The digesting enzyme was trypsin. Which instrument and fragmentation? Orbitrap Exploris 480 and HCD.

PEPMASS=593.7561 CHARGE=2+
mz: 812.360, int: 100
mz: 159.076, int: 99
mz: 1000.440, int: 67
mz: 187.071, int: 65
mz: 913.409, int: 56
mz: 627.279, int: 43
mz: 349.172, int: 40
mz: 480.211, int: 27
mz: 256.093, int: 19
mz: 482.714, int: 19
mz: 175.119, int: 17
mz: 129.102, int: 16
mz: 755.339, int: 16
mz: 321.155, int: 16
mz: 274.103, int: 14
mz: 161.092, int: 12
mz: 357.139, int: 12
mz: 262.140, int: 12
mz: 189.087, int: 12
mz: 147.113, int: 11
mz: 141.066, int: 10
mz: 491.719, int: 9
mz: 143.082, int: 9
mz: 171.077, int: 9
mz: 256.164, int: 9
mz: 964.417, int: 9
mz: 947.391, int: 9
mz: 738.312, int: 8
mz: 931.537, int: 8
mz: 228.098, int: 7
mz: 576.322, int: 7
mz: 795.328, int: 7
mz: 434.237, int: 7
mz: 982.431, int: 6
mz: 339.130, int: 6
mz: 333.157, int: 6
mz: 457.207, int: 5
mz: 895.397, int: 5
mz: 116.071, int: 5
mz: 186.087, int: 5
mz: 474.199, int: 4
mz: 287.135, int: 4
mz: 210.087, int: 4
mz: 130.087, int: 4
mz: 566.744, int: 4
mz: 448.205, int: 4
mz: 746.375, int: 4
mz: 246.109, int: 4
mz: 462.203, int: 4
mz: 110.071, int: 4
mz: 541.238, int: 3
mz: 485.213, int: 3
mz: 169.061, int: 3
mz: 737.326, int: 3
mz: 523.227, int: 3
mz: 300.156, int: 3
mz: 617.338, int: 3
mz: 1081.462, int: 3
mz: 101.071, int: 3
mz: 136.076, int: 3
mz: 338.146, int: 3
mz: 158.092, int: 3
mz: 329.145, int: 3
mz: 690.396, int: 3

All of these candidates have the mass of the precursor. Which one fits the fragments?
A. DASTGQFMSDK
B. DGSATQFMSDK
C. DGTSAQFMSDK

Answer: A (DASTGQFMSDK).

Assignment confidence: high, 99%
Peak annotations:
y1: 147.11
y2: 262.14
y3: 349.17
y4: 480.21
y5: 627.28
y6: 755.34
y7: 812.36
y8: 913.41
y8²⁺: 457.21
y9: 1000.44
b2: 187.07
b3: 274.10
y1-H2O: 129.10
y1-NH3: 130.09
y4-H2O: 462.20
y6-H2O: 737.33
y6-NH3: 738.31
y7-NH3: 795.33
y8-H2O: 895.40
y8-H2O²⁺: 448.21
y9-H2O: 982.43
y9-H2O²⁺: 491.72
b2-H2O: 169.06
b3-H2O: 256.09
b4-H2O: 357.14
a2: 159.08
a3: 246.11
internal GQ-CO: 158.09
internal ST-CO: 161.09
internal ST-H2O: 171.08
internal GQ: 186.09
internal ST: 189.09
internal TGQ: 287.14
internal GQF: 333.16
imm. Q: 101.07